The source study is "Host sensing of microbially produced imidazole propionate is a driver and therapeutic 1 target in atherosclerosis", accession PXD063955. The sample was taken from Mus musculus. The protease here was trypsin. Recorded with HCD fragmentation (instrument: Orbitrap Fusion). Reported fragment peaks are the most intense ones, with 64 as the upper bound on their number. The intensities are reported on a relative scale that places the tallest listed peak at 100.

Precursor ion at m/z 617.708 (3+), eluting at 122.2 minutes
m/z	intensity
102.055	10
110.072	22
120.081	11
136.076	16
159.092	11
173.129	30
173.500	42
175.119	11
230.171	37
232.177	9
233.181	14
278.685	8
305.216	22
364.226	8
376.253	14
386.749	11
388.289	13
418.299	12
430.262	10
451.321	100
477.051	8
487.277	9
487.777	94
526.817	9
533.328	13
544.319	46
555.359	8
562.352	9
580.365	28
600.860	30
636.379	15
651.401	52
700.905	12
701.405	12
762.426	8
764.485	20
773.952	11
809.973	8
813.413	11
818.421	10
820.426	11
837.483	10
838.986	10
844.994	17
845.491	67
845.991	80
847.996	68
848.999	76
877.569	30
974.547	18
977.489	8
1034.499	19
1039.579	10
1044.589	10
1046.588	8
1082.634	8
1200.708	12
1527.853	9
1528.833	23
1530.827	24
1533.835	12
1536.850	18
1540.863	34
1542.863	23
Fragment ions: 451.321 -> y1 +K[TMTpro] | 580.365 -> y2 +E | 651.401 -> y3 +A | 764.485 -> y4 +L | 877.569 -> y5 +I | 376.253 -> b1 +[TMTpro]-A | 974.547 -> b6 | 1200.708 -> b8 +IL | 562.352 -> y2-H2O | 102.055 -> E immonium | 305.216 -> whole tag
Call: [TMTpro]-AEQLVEILAEK[TMTpro] (prob. 0.55) / [TMTpro]-AEQLVEILEAK[TMTpro] (prob. 0.15)
These differ by one swap of neighbours.
Precursor neutral mass: 1850.102 Da